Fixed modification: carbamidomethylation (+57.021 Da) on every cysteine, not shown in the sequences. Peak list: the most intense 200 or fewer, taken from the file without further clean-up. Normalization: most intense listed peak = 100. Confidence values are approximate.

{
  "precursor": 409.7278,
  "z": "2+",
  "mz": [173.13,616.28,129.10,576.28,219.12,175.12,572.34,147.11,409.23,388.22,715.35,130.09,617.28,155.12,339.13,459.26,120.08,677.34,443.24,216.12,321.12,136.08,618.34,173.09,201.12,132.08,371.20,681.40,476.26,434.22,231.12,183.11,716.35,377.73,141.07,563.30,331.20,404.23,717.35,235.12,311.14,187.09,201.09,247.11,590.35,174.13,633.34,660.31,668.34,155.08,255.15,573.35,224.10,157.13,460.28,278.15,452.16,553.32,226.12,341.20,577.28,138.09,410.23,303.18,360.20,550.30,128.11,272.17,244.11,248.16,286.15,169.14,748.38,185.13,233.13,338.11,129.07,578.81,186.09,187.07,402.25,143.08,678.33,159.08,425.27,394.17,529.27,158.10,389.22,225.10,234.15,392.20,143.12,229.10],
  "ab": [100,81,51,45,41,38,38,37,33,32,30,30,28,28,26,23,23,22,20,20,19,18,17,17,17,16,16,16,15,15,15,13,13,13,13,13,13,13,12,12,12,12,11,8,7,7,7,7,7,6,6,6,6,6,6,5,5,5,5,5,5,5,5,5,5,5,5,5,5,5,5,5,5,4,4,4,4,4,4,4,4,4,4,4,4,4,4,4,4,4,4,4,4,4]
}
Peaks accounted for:
147.11	y1
234.15	y2
331.20	y3
388.22	y4
459.26	y5
572.34	y6
247.11	b2
360.20	b3
129.10	y1-H2O
130.09	y1-NH3
183.11	b2-CH4SO
229.10	b2-H2O
219.12	a2
377.73	p-CH4SO²⁺
389.22	y4 iso1
573.35	y6 iso1
Sequence: M[Oxidation]VLAGPSK
How sure: 99%
Theoretical neutral mass: 817.4368 Da
Precursor error: +5.2 ppm
Share of listed intensity explained: 24%
Stretches of unproven order: M1-V2

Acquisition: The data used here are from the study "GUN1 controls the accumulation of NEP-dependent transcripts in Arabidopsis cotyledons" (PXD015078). Organism: Arabidopsis thaliana. Conditions of this sample: strain: Col-0; genotype: wild type; material: seedlings (cotyledons); treatment: lincomycin; time: 6 days after sowing; extract: soluble protein fraction. The protease here was trypsin. Measured on Q Exactive.